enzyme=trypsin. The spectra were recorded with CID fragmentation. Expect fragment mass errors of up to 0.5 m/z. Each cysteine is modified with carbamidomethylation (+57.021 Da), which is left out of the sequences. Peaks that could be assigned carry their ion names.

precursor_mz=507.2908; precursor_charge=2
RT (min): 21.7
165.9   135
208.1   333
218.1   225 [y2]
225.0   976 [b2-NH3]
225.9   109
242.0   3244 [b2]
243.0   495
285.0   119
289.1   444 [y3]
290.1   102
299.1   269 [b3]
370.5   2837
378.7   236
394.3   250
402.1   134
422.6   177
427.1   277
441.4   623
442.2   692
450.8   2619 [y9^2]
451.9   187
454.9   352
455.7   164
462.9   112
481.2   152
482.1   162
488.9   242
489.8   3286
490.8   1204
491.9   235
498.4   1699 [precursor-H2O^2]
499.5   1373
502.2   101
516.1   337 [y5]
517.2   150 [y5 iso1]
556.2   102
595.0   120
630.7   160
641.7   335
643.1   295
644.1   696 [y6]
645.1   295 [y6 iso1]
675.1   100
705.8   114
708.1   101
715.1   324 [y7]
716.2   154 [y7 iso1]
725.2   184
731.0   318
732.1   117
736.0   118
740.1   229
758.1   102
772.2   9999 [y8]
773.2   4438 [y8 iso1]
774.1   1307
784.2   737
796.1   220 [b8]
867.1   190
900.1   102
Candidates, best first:
  IQGAQNIAAK: 99%
Formula: C43H76N14O14; Precursor mass error: +0.5 ppm; Matched intensity: 58%; Cleavages seen: 7 of 9; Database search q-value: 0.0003; Measured neutral mass: 1012.567 Da; Residues whose order the peaks leave open: N6-I7, A9-K10